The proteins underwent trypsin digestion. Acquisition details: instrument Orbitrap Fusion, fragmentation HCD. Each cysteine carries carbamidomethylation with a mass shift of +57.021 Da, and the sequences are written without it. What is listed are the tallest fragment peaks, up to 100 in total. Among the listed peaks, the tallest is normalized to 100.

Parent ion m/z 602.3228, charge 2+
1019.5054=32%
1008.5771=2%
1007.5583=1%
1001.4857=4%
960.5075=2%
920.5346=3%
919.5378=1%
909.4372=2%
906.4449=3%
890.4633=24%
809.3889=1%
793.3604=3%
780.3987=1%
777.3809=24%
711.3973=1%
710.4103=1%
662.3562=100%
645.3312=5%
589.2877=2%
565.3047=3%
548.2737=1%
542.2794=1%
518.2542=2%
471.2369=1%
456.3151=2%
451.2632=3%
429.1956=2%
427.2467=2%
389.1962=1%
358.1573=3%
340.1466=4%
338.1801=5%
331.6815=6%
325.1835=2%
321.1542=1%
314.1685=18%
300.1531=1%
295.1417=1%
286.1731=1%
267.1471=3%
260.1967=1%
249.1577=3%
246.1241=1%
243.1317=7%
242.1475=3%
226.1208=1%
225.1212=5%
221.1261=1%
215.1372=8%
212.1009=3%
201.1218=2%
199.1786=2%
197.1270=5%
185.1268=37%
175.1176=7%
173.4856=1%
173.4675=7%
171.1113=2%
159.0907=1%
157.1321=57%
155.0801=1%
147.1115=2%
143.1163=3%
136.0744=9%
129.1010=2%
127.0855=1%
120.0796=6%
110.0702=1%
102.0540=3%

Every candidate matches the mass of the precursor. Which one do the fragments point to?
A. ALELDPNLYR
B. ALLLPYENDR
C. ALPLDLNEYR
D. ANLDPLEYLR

A - ALELDPNLYR. The b and y ion matches total 14 for A, 5 for B, 5 for C and 2 for D.

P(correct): 0.99
Peak annotations: 102.0540 immonium E, 136.0744 immonium Y, 157.1321 a2, 175.1176 y1, 185.1268 b2, 212.1009 internal PN, 215.1372 internal LE-CO, 225.1212 internal LE-H2O, 243.1317 internal LE, 286.1731 a3, 314.1685 b3, 321.1542 y2-NH3, 325.1835 internal PNL, 331.6815 y5^2, 338.1801 y2, 340.1466 internal ELD-H2O, 358.1573 internal ELD, 389.1962 y6^2, 427.2467 b4, 451.2632 y3, 542.2794 b5, 548.2737 y4-NH3, 565.3047 y4, 645.3312 y5-NH3, 662.3562 y5, 777.3809 y6, 890.4633 y7, 1019.5054 y8